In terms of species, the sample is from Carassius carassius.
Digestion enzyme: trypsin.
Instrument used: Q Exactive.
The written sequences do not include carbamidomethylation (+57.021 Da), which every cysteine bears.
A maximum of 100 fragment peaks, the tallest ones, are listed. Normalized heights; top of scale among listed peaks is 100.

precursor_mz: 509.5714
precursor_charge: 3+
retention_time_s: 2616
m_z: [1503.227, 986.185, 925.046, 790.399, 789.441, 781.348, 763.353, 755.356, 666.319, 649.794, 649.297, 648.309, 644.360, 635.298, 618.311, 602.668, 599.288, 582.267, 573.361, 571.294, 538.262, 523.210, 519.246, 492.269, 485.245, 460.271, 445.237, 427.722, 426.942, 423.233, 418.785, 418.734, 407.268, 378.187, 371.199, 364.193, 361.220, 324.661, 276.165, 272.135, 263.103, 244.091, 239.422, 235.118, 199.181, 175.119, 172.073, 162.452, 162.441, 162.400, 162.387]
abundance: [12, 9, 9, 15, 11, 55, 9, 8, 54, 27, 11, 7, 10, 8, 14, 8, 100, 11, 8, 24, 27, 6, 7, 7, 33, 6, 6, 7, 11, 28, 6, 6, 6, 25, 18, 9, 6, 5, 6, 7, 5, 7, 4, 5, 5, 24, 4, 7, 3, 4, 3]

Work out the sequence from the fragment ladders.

For precursor m/z 509.5714 and charge 3+: neutral mass 1525.692 Da.

Reading from the C-terminal end, the y series starts at water plus a proton (19.018):
y1 175.119: +156.101 = R
y2 276.165: +101.046 = T
y3 423.233: +147.068 = F
y4 538.262: +115.029 = D
y5 666.319: +128.057 = Q
y6 781.348: +115.029 = D
MH+ minus the last y ion: 745.35 = a stretch of undetermined residues

b series | from N-terminus | start H+ (1.007):
b2 272.135: +271.128 = a gap (could be D + R, in either order)
b3 371.199: +99.064 = V
b4 485.245: +114.046 = N
b5 599.288: +114.043 = N

The complement of y 781.348 lies 147.07 from b 599.288: F

Together the steps give [gap 271.128]VNNFDQDFTR, with each open stretch written as its mass.

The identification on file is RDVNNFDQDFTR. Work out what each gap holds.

RD weighs 271.128, for the gap of 271.128.
Peptide mass: 1525.691 Da (calculated).

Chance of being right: 0.99
Ions assigned: 175.119 (y1), 244.091 (int(DQ)), 263.103 (int(FD)), 272.135 (b2), 276.165 (y2), 324.661 (y5-H2O 2+), 371.199 (b3), 423.233 (y3), 485.245 (b4), 538.262 (y4), 571.294 (a5), 582.267 (b5-NH3), 599.288 (b5), 648.309 (y5-H2O), 649.297 (y5-NH3), 666.319 (y5), 781.348 (y6)